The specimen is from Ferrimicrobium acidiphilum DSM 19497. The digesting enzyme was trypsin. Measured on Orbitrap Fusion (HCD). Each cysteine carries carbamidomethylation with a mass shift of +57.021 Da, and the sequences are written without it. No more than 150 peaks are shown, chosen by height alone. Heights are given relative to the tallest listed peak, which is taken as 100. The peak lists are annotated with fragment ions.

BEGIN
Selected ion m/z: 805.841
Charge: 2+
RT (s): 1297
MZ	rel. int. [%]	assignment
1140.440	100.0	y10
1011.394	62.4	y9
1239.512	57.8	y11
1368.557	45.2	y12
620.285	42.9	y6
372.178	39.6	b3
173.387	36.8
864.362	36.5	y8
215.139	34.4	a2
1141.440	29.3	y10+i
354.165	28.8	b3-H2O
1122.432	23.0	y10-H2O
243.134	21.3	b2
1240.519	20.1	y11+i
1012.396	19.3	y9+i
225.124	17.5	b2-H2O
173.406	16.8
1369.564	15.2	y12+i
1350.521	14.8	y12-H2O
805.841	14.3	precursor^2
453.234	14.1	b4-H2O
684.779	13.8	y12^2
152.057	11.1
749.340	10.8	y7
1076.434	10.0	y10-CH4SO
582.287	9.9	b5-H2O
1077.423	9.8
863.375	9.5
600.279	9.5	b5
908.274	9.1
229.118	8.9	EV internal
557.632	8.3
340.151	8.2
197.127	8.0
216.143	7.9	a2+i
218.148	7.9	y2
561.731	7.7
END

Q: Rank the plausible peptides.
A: EIEVEM(ox)DEGTDQ(deam)AK, high

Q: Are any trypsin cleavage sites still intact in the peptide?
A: The peptide contains none.

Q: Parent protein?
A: ATP-binding protein (FEAC_18530, A0A0D8FTV0), residues 13 to 26.